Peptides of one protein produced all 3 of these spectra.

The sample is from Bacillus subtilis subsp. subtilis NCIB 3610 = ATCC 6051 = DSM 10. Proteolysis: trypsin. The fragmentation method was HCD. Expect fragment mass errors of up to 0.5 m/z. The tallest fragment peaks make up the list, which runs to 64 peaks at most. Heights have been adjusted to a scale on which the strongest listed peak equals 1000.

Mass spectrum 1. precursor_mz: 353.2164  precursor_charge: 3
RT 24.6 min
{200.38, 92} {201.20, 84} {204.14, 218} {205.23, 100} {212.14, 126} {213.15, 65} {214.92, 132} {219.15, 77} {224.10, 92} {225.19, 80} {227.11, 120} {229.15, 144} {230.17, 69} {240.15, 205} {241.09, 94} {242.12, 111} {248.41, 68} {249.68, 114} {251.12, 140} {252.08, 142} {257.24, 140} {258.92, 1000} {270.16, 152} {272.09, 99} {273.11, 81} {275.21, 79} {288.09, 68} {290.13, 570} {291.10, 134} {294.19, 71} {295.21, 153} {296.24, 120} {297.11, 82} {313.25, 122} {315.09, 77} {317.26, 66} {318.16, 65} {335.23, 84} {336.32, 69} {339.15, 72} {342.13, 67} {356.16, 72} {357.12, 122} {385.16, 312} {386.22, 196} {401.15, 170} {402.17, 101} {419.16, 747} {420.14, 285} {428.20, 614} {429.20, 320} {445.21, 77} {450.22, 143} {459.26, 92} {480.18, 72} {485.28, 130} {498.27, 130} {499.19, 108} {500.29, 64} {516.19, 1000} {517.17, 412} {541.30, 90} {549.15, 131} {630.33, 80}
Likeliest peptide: SNIINAGLKK, 85%
Interpreted peaks: 275.21 y2; 445.21 y4; 516.19 y5; 258.92 y5²⁺; 630.33 y6; 315.09 b3; 428.20 b4; 257.24 y2-H2O; 517.17 y5 iso1

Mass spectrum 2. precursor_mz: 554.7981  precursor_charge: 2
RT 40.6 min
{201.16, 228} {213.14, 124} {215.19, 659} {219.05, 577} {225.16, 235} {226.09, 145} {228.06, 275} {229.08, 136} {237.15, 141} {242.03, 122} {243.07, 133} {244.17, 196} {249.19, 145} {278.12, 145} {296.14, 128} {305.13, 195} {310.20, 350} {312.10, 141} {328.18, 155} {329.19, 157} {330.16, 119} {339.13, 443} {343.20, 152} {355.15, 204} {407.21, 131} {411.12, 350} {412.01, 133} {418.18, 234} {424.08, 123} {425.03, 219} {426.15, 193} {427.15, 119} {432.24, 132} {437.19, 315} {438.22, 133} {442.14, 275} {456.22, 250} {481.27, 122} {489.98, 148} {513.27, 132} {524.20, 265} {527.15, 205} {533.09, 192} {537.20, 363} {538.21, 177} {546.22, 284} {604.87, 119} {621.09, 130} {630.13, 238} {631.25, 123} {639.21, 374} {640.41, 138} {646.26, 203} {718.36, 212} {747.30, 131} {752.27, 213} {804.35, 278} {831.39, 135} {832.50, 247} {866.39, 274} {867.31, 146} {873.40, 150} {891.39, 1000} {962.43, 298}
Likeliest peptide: ELNLDITYK, 99%
Interpreted peaks: 310.20 y2; 411.12 y3; 524.20 y4; 639.21 y5; 752.27 y6; 866.39 y7; 243.07 b2; 962.43 b8; 339.13 b3-H2O; 215.19 a2; 329.19 a3; 412.01 y3 iso1; 867.31 y7 iso1

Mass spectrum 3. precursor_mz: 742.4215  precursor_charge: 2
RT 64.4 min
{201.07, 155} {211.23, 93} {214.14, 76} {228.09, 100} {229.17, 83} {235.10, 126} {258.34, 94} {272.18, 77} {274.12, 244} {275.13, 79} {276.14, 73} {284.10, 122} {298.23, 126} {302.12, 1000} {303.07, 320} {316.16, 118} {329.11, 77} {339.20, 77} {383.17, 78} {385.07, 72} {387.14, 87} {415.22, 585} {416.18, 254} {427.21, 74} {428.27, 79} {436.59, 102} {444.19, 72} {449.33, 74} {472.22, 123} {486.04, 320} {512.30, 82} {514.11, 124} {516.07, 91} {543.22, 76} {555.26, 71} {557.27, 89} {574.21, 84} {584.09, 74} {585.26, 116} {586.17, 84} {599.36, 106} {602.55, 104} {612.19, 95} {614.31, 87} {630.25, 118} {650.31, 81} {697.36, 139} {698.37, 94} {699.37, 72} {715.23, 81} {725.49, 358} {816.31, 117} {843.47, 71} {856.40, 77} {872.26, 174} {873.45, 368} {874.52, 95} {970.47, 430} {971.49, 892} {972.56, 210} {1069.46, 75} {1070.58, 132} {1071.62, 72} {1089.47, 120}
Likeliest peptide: DWIVPPLFQLQK, 95%
Interpreted peaks: 516.07 y4; 873.45 y7; 970.47 y8; 486.04 y8²⁺; 1069.46 y9; 302.12 b2; 415.22 b3; 514.11 b4; 856.40 y7-NH3; 284.10 b2-H2O; 274.12 a2; 387.14 a3; 874.52 y7 iso1

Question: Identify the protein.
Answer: ATP-dependent helicase/deoxyribonuclease subunit B (addB, P23477).

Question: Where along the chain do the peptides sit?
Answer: ELNLDITYK (268-276), DWIVPPLFQLQK (479-490), SNIINAGLKK (1060-1069).

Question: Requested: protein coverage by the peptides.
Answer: covered=31; length=1166 residues; coverage=3%